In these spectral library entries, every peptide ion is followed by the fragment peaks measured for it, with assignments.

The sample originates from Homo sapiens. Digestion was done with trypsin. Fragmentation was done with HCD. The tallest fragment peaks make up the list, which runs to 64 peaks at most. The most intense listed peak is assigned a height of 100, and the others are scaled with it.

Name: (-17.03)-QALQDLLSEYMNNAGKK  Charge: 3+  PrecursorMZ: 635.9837
120.081	13	?
129.102	16	y1-H2O+
131.118	12	?
136.075	18	Y immonium
147.112	14	y1+
155.080	10	a2+
157.133	5	?
173.128	12	internal-LS-CO
183.076	6	b2+
199.180	32	internal-LL-CO
201.123	35	internal-LS
217.082	11	internal-SE
227.175	16	internal-LL
229.118	51	internal-DL
242.149	41	internal-LQ
244.093	27	internal-QD
268.165	25	a3+
275.207	5	y2+
284.009	29	?
287.008	6	?
296.160	48	b3+
312.154	7	?
313.186	20	internal-ALQ
332.230	16	y3+
340.151	20	?
342.202	18	internal-DLL
357.177	38	internal-LQD
403.266	15	y4+
424.217	14	b4+
453.236	5	?
463.229	18	y8++
496.988	6	?
517.307	12	y5+
527.751	15	y9++
531.596	24	?
532.265	5	?
539.244	31	b5+
540.258	18	?
562.262	6	y10-H2O++
571.269	73	y10++
575.295	6	y15+++
627.811	58	y11++
631.352	40	y6+
684.353	35	y12++
732.848	6	?
741.865	100	y13++
762.388	49	y7+
785.384	6	?
788.390	6	?
788.876	12	?
792.401	5	?
796.889	18	y14-H2O++
797.382	94	y14-NH3++
805.895	27	y14++
908.421	5	y8-NH3+
925.456	67	y8+
927.441	7	?
972.530	5	?
1043.581	24	?
1054.498	27	y9+
1123.509	6	y10-H2O+
1124.501	13	y10-NH3+
1141.528	96	y10+
1254.615	18	y11+
Certainty: 0.99

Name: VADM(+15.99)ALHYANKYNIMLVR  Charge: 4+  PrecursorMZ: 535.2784
110.072	20	H immonium
120.081	26	?
129.103	39	?
130.087	9	?
136.076	33	Y immonium
143.118	49	a2+
147.113	19	?
167.056	10	?
171.113	26	b2+
174.087	8	?
175.119	27	y1+
182.045	10	?
183.149	8	?
197.129	8	?
202.083	10	?
211.144	8	?
226.119	10	?
239.095	10	?
263.070	15	internal-DM(+15.99)
270.108	9	?
274.189	11	y2+
278.114	8	internal-YN
281.052	11	?
299.062	100	?
301.131	12	internal-HY
310.177	27	?
334.107	26	internal-ADM(+15.99)
359.029	17	?
384.718	23	?
387.271	21	y3+
405.145	12	internal-ADM(+15.99)A
415.037	43	?
423.259	14	?
477.770	11	?
478.276	29	?
486.271	54	?
503.109	28	?
508.270	10	?
518.312	79	y4+
570.329	17	?
597.327	10	?
618.328	13	y15+++
631.396	39	y5+
635.334	17	?
650.993	9	?
651.380	10	?
656.666	26	y16+++
659.014	23	?
671.372	14	?
674.680	11	?
675.002	9	?
680.346	56	y17+++
692.875	23	y11++
745.440	97	y6+
747.455	10	?
752.889	9	y12-NH3++
761.402	65	y12++
768.430	64	?
817.951	11	y13++
853.465	21	y14++
874.482	15	?
908.504	60	y7+
1003.437	8	?
1221.675	8	y10+
Certainty: 0.99